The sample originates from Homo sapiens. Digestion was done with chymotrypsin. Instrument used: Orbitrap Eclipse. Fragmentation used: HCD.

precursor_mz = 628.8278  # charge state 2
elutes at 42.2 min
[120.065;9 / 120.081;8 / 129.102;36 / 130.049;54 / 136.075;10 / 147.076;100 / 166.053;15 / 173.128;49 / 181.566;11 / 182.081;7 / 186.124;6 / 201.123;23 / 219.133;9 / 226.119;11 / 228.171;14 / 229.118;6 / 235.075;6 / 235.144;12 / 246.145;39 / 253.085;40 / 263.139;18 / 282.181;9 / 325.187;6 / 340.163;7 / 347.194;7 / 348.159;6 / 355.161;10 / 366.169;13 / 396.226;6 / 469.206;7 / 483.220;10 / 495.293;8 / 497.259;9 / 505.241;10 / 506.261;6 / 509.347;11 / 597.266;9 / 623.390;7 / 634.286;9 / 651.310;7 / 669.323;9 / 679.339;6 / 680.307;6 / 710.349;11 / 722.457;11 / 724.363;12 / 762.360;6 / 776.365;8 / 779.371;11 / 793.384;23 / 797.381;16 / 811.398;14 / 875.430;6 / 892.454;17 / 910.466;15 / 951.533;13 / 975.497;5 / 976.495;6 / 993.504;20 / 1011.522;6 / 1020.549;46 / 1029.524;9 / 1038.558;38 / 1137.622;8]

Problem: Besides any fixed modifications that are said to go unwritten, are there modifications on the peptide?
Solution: No, none.

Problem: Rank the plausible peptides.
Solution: SIGGPQEQITVQ (secure, 99%)

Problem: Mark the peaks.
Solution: 147.076 [y1], 246.145 [y2], 347.194 [y3], 201.123 [b2], 669.323 [b7], 797.381 [b8], 910.466 [b9], 1011.522 [b10], 130.049 [y1-NH3], 229.118 [y2-NH3], 651.310 [b7-H2O], 779.371 [b8-H2O], 892.454 [b9-H2O], 993.504 [b10-H2O], 173.128 [a2], 325.187 [IGGP internal], 340.163 [GGPQ internal], 355.161 [PQE internal], 483.220 [PQEQ internal]

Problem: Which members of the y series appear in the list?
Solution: y1, y2 and y3.